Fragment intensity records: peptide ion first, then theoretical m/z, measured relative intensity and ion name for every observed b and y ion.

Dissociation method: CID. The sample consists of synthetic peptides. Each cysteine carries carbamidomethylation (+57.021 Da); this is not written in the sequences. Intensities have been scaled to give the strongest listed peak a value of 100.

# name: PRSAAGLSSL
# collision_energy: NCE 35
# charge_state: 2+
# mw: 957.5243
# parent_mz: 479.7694
219.1339 <34> = y2
242.1373 <2> = b5++
254.1611 <7> = b2
270.6481 <14> = b6++
306.1660 <25> = y3
327.1901 <12> = b7++
341.1932 <2> = b3
370.7061 <16> = b8++
412.2303 <9> = b4
414.2221 <32> = b9++
419.2500 <3> = y4
483.2674 <1> = b5
540.2889 <10> = b6
547.3086 <5> = y6
618.3457 <1> = y7
653.3729 <100> = b7
705.3777 <3> = y8
740.4050 <47> = b8
827.4370 <14> = b9

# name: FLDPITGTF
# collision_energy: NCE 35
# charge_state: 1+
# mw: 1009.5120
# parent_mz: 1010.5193
376.1867 <3> = b3
425.2031 <4> = y4
473.2395 <4> = b4
586.3235 <29> = b5
635.3399 <67> = y6
687.3712 <31> = b6
744.3926 <27> = b7
750.3668 <18> = y7
845.4404 <100> = b8
863.4509 <1> = y8

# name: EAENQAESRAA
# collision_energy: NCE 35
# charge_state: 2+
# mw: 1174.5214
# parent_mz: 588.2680
201.0870 <6> = b2
317.1932 <6> = y3
330.1296 <2> = b3
366.6854 <9> = y7++
404.2252 <60> = y4
423.7068 <4> = y8++
488.2281 <5> = y9++
508.2256 <41> = b9++
523.7467 <17> = y10++
533.2678 <61> = y5
543.7441 <100> = b10++
572.2311 <32> = b5
604.3049 <54> = y6
643.2682 <10> = b6
732.3635 <5> = y7
772.3108 <12> = b7
846.4064 <22> = y8
859.3428 <4> = b8
1015.4439 <9> = b9

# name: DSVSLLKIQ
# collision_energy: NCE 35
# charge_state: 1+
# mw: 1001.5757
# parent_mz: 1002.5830
388.2554 <6> = y3
501.3395 <3> = y4
502.2508 <3> = b5
614.4236 <2> = y5
615.3348 <15> = b6
701.4556 <4> = y6
743.4298 <8> = b7
800.5240 <2> = y7
856.5139 <100> = b8
887.5560 <11> = y8